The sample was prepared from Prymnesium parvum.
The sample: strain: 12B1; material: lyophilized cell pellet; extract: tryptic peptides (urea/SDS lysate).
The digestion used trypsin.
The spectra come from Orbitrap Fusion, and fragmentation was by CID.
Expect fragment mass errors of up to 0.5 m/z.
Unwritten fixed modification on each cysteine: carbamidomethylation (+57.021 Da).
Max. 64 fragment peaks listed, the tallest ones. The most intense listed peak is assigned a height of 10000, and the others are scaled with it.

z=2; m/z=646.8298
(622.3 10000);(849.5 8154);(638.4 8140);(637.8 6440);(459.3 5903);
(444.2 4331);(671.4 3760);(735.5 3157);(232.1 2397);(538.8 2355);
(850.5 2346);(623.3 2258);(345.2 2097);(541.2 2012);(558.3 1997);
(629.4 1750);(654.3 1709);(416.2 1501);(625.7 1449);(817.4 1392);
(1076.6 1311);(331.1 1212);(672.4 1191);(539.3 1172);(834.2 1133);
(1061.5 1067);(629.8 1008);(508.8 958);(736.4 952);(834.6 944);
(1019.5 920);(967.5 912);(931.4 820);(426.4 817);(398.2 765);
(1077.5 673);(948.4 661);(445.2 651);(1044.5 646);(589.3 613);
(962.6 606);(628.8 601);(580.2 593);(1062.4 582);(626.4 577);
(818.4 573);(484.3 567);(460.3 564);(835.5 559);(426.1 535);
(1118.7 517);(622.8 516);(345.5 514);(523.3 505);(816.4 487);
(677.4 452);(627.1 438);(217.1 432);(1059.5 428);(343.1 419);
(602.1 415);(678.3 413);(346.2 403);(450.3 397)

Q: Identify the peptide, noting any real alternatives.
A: DTGGLNLYNLGR
Est. probability: 99%

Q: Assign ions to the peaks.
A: y5 (622.3); y7 (849.5); prec-H2O(2+) (637.8); y4 (459.3); b5 (444.2); b7 (671.4); y6 (735.5); y2 (232.1); y10(2+) (538.8); y7 iso1 (850.5); y3 (345.2); b6-NH3 (541.2); b6 (558.3); b7-NH3 (654.3); a5 (416.2); b8-NH3 (817.4); y10 (1076.6); b4 (331.1); b7 iso1 (672.4); b10 (1061.5); y6 iso1 (736.4); y9 (1019.5); b9-NH3 (931.4); y10 iso1 (1077.5); b9 (948.4); b5 iso1 (445.2); b10-NH3 (1044.5); y11(2+) (589.3); y8 (962.6); b10 iso1 (1062.4); b8-NH3 iso1 (818.4); y4 iso1 (460.3); b5-H2O (426.1); b11 (1118.7); b8-H2O (816.4); b2 (217.1); y10-NH3 (1059.5)

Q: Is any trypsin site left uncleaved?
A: No site was missed.

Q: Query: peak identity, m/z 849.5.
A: At m/z 849.5 the ion is y7, which denotes the last 7 residues (NLYNLGR), charge 1+.

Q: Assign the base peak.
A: The ion at m/z 622.3 is y5, corresponding to the last 5 residues (YNLGR), charge 1+.

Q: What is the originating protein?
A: Ribosomal protein S18 (AB1Y20_019570, A0AB34JRE0), residues 240 to 251.